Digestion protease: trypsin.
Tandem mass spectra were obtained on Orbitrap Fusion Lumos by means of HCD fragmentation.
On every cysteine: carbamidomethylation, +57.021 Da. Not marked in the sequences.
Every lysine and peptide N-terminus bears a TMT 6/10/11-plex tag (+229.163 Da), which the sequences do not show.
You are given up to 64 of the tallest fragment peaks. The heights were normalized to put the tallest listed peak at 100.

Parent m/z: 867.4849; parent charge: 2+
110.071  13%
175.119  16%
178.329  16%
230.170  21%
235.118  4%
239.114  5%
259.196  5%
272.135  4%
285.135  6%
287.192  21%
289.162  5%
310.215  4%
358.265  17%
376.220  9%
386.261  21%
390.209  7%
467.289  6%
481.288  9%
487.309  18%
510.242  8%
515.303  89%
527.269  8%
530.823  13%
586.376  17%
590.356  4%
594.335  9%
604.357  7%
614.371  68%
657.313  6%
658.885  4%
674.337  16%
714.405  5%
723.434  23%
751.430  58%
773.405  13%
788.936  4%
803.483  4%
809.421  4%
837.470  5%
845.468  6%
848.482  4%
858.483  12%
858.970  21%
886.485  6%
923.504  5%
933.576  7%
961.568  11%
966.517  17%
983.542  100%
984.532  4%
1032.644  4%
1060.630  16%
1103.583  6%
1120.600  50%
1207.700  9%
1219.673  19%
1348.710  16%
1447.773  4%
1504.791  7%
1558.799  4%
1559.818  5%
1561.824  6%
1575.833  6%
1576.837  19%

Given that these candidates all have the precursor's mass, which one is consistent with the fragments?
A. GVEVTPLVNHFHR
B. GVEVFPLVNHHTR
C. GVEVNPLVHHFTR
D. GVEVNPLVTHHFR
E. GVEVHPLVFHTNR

Pick E, GVEVHPLVFHTNR.

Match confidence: confident, 99%
Annotation: y1 = 175.119; y2 = 289.162; y3 = 390.209; y4 = 527.269; y5 = 674.337; y6 = 773.405; y7 = 886.485; y8 = 983.542; y9 = 1120.600; y10 = 1219.673; y11 = 1348.710; y12 = 1447.773; b1 = 287.192; b2 = 386.261; b3 = 515.303; b4 = 614.371; b5 = 751.430; b6 = 848.482; b7 = 961.568; b7++ = 481.288; b8 = 1060.630; b8++ = 530.823; b9 = 1207.700; b9++ = 604.357; y2-NH3 = 272.135; y4-NH3 = 510.242; y5-NH3 = 657.313; y8-NH3 = 966.517; y9-NH3 = 1103.583; b11-H2O++ = 714.405; a1 = 259.196; a2 = 358.265; a3 = 487.309; a4 = 586.376; a5 = 723.434; a7 = 933.576; a8 = 1032.644; precursor-H2O++ = 858.483; precursor-NH3++ = 858.970; int. HP = 235.118; int. HT = 239.114; int. FH = 285.135; int. PLV = 310.215; imm(H) = 110.071; cleaved tag = 230.170